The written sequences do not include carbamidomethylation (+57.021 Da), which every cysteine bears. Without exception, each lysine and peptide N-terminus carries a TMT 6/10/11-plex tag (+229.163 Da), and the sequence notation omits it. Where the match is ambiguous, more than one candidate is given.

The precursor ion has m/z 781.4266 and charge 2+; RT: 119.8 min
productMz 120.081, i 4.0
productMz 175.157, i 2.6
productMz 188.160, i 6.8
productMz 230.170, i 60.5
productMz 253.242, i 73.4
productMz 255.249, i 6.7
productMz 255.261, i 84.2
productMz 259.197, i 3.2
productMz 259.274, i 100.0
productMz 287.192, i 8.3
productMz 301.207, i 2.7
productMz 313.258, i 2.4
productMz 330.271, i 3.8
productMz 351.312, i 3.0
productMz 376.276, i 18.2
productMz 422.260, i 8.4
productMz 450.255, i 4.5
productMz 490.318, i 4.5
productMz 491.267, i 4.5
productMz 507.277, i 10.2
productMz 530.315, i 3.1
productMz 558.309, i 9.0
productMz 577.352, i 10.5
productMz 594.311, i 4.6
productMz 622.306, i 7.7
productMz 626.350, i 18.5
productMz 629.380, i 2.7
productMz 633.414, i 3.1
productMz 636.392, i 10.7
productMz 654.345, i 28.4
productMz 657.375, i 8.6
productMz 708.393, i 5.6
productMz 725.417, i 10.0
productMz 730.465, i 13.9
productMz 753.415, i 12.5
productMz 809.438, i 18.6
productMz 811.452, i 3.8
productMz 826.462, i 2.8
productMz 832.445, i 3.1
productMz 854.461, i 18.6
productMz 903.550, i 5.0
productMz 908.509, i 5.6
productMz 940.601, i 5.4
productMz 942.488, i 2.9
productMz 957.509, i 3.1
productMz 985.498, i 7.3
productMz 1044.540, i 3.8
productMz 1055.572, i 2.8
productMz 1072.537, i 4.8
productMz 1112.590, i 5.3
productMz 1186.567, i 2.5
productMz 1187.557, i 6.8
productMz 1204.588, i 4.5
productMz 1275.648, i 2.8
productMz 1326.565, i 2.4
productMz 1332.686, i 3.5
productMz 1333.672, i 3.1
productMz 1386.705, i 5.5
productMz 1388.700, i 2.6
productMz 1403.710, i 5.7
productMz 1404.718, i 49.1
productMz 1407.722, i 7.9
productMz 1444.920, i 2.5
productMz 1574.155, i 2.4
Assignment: GYGFVTMSNK (99%)
PTMs: only the fixed ones; Cleavages seen: 9 of 9; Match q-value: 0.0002
Peak annotations: {"120.081": "imm. F", "230.170": "intact tag", "259.197": "a(1)", "287.192": "b(1)", "376.276": "y(1)", "422.260": "a(2)", "450.255": "b(2)", "490.318": "y(2)", "507.277": "b(3)", "577.352": "y(3)", "626.350": "a(4)", "654.345": "b(4)", "708.393": "y(4)", "725.417": "a(5)", "753.415": "b(5)", "809.438": "y(5)", "826.462": "a(6)", "854.461": "b(6)", "908.509": "y(6)", "957.509": "a(7)", "985.498": "b(7)", "1044.540": "a(8)", "1055.572": "y(7)", "1072.537": "b(8)", "1112.590": "y(8)", "1186.567": "b(9)", "1275.648": "y(9)"}
Looks chimeric with: SSSMPLPSGLK (2+, m/z 781.46): b(3) 491.267, b(4) 622.306, y(4) 633.414, y(5) 730.465, b(6) 832.445, y(7) 940.601

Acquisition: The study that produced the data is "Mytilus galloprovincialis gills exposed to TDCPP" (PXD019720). The material is from Mytilus galloprovincialis. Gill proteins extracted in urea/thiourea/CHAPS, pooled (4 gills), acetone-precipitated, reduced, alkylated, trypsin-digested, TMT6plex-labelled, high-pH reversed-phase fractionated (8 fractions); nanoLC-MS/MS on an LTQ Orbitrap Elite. Sample conditions: run type: fraction series; material: gills; mixed conditions: control, solvent control (acetone) and TDCPP 10 µg/L at 7 and 28 days; extract: high pH reversed-phase peptide fraction; fraction: fraction 7. enzyme=trypsin. Instrument: LTQ Orbitrap Elite.